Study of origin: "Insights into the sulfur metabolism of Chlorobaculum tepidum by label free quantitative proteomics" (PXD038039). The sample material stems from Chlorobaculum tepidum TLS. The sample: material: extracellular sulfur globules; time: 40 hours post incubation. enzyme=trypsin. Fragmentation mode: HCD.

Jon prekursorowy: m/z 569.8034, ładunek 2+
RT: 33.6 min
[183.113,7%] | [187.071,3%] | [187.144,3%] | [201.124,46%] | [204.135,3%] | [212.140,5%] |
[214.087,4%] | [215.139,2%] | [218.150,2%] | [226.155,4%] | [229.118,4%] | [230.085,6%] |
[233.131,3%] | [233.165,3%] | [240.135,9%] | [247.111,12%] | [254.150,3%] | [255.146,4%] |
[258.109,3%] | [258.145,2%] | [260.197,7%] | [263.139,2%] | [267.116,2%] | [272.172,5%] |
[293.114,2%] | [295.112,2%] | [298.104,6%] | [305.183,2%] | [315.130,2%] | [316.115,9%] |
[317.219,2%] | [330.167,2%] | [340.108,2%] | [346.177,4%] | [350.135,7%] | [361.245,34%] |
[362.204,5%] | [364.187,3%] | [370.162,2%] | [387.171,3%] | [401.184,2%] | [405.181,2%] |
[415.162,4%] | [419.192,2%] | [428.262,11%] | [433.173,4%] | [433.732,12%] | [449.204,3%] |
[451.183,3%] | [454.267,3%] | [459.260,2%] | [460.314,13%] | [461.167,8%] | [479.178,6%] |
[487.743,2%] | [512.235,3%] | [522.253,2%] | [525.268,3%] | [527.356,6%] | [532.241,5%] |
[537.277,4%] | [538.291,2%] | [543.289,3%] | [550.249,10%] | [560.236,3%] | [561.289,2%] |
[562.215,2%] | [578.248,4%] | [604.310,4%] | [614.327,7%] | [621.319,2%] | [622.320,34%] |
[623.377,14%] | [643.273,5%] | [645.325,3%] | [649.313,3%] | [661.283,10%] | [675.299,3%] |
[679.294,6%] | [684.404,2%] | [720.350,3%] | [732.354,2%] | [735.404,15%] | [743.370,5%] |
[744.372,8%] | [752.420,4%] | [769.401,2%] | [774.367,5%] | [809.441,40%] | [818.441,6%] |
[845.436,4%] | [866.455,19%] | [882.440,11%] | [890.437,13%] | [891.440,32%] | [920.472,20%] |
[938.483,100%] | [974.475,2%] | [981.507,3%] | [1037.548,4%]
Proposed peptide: TVEGEYVTLK, probability 99%
Modified residues: none
Theoretical neutral mass: 1137.5918 Da
Precursor error: +0.4 ppm
Backbone bonds with an ion: 8 of 9
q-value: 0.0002
From protein: Chaperone protein HtpG (htpG, Q8KE61)
Precursor neutral mass: 1137.592 Da
Order not shown by the fragments: L9-K10
Peak labels: 183.11 (b2-H2O), 187.07 (int(EG)), 187.14 (int(TL-CO)), 201.12 (b2), 215.14 (int(TL)), 229.12 (int(VE)), 260.20 (y2), 263.14 (int(YV)), 293.11 (int(EY)), 298.10 (int(EGE-H2O)), 316.12 (int(EGE)), 330.17 (b3), 346.18 (int(YVT-H2O)), 350.14 (int(GEY)), 361.25 (y3), 364.19 (int(YVT)), 449.20 (int(GEYV)), 460.31 (y4), 479.18 (int(EGEY)), 561.29 (precursor-NH3 2+), 623.38 (y5), 661.28 (b6-H2O), 679.29 (b6), 752.42 (y6), 809.44 (y7), 920.47 (y8-H2O), 938.48 (y8), 974.48 (b9-H2O), 1037.55 (y9)
Likely also present: GTVM[+15.9949]LPYGTGK/2 at m/z 570.29, with 204.14 (y2), 258.15 (b3), 305.18 (y3), 362.20 (y4), 405.18 (b4), 525.27 (y5), 622.32 (y6), 735.40 (y7), 882.44 (y8), 981.51 (y9)